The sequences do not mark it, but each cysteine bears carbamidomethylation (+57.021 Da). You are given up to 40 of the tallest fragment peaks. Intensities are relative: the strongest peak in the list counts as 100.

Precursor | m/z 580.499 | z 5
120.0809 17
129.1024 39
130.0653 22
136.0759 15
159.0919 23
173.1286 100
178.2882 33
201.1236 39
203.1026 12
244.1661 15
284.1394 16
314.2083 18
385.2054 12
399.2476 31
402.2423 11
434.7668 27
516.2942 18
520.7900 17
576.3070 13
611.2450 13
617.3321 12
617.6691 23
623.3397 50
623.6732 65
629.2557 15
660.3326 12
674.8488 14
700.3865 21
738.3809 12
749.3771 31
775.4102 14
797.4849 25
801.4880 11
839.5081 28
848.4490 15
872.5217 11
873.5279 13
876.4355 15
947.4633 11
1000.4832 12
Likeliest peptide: TVTTPWTEDPRLFADQGDAPAEKKPK
Estimated probability: 90%
Mods: none; Elemental formula: C129H200N34O42; Explained intensity: 59%; Cleavages seen: 7 of 25; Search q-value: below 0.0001; Protein: Scm polycomb group protein like 2 (Scml2, B1AVB3)
Annotated peaks: 120.08 is immonium F, 129.10 is y1-H2O, 159.09 is immonium W, 173.13 is a2, 201.12 is b2, 203.10 is internal TT, 244.17 is y2, 284.14 is internal PW, 385.21 is b4-H2O, 399.25 is y7(2+), 434.77 is y8(2+), 520.79 is y10(2+), 576.31 is y11-NH3(2+), 623.34 is y17(3+), 623.67 is y17(3+) 13C, 629.26 is internal PWTED, 738.38 is y20(3+), 797.48 is y7

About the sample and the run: Biological source: Mus musculus. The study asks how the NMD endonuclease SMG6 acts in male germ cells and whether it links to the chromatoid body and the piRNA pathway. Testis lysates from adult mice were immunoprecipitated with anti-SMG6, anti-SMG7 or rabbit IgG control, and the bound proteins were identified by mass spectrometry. Recorded for this sample: material: chromatoid body from testis; genotype: Smg6 germ-cell conditional knockout (Ngn3-Cre); extract: DDX4 immunoprecipitation (chromatoid body isolation). The digesting enzyme was trypsin. Mass spectrometer: LTQ Orbitrap Elite. Fragmentation method: HCD.